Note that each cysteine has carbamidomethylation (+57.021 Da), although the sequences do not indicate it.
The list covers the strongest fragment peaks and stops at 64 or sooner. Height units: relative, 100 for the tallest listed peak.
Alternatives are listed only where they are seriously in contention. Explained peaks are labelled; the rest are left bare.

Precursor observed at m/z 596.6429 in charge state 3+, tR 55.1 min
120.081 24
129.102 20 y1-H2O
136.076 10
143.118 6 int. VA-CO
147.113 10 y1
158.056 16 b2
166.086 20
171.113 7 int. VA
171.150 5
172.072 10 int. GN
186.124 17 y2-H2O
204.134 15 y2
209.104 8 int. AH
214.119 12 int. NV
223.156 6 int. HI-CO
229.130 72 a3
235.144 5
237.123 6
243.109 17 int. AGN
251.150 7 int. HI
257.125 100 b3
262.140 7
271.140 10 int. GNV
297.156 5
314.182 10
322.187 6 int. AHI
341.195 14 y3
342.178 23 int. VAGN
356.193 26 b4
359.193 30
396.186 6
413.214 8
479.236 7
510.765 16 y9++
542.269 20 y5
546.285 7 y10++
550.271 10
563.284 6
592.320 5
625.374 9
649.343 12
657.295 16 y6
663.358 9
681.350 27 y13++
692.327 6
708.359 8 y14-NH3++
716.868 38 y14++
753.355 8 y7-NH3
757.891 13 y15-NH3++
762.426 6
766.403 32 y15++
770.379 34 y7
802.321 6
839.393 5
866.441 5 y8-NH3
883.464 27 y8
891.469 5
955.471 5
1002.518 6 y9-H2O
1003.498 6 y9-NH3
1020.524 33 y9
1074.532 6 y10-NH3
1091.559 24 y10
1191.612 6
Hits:
1. (carb)-GGVVAGNVAHILDSNHGK 99%
Elemental formula: C75H122N26O25
Theoretical neutral mass: 1786.9074 Da
Precursor mass error: -0.3 ppm
Intensity explained: 76%
Protein match: Superkiller complex protein 3 (SKIC3, Q6PGP7)
Residues: 1213-1230
Protein's organism: Homo sapiens
Neutral mass: 1786.907 Da

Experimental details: The sample comes from Homo sapiens. Recorded for this sample: clinical group: histologically normal; time: adult; material: CD4+ T cells; extract: basic reversed-phase peptide fractionation; method: basic reversed-phase fractionation, LTQ Orbitrap Elite; fraction: 24. The proteins underwent trypsin digestion. For these spectra the fragmentation method was HCD.